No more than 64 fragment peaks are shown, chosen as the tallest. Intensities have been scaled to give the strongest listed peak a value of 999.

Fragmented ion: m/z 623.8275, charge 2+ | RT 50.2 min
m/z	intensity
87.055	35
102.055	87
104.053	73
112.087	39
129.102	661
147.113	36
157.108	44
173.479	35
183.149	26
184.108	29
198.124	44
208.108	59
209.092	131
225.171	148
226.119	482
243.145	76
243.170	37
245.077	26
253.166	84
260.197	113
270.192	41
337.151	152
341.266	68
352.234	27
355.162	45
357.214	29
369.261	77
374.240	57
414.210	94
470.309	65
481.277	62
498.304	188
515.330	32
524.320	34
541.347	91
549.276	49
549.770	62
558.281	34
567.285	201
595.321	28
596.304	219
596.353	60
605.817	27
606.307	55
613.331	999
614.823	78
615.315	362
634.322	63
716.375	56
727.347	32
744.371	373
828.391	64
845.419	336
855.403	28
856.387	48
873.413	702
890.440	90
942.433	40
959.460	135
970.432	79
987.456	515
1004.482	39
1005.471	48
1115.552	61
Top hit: RLVEDMENKI
Certainty: very high, 99%
Modified residues: none | Calculated mass: 1245.6387 Da | Error: +1.4 ppm | Cleavages seen: 8 of 9 | Protein: F-actin-capping protein subunit beta (CAPZB, P47756) | Position in protein: 215-224 | Precursor neutral mass: 1245.640 Da
Ion assignments:
m/z 613.331: b5
m/z 873.413: b7
m/z 987.456: b8
m/z 744.371: b6
m/z 615.315: p-NH3++
m/z 845.419: a7
m/z 596.304: b5-NH3
m/z 498.304: b4
m/z 959.460: a8
m/z 260.197: y2
m/z 102.055: Imm-E
m/z 253.166: b2-NH3
m/z 970.432: b8-NH3
m/z 614.823: p-H2O++
m/z 369.261: b3
m/z 243.145: internal-NK
m/z 104.053: Imm-M
m/z 341.266: a3
m/z 470.309: a4
m/z 634.322: y5
m/z 481.277: b4-NH3
m/z 549.770: b9-NH3++
m/z 1115.552: b9
m/z 374.240: y3
m/z 716.375: a6
m/z 549.276: b9-H2O++
m/z 856.387: b7-NH3
m/z 270.192: b2
m/z 112.087: Imm-R-NH3
m/z 243.170: y2-NH3
m/z 87.055: Imm-N
m/z 558.281: b9++
m/z 727.347: b6-NH3
m/z 357.214: y3-NH3
m/z 595.321: b5-H2O
m/z 855.403: b7-H2O
m/z 352.234: b3-NH3
m/z 245.077: internal-ED

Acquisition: The sample analysed here came from Homo sapiens. Sample details: run type: fraction series; strain: SK-N-MC expressing HLA-A*02:01; material: cells; health: Ewing sarcoma; treatment: interferon gamma; dose: 100 IU/mL; time: 24 h; extract: HLA class I peptides (bb7.2 immunoprecipitation); fraction: 8. No protease digestion was performed before the peptides were measured. Mass spectrometer Orbitrap Fusion, fragmentation HCD.